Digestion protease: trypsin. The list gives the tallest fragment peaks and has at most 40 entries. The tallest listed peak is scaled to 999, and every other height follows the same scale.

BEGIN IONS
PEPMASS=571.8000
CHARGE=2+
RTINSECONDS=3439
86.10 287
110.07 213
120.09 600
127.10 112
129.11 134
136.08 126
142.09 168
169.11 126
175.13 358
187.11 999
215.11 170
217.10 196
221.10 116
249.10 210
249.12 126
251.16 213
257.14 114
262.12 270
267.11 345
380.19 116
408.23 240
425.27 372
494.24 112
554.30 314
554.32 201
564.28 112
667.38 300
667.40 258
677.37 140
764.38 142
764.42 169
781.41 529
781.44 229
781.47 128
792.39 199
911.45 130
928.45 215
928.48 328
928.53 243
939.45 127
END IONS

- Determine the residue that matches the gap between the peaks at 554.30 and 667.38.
  Between the peaks lies a gap of 113.08, matching leucine or isoleucine (L/I), for which the residue mass is 113.08.

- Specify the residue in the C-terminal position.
  Arginine, written R.

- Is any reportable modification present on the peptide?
  The answer is no.

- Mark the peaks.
  y1 +R = 175.13 | y3 +HL = 425.27 | y4 +E = 554.30 | y5 +I = 667.38 | y6 +N = 781.44 | y7 +F = 928.48 | b2 +DV = 215.11 | y3-NH3 = 408.23 | y6-NH3 = 764.42 | y7-NH3 = 911.45 | a2 = 187.11 | internal NIEH = 494.24 | Imm-H = 110.07

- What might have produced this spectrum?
  DVFNIEHLR
Est. probability: 99%

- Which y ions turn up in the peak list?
  y1, y3, y4, y5, y6 and y7.

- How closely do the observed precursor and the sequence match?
  Calculated m/z: 571.8013; error: -2.2 ppm.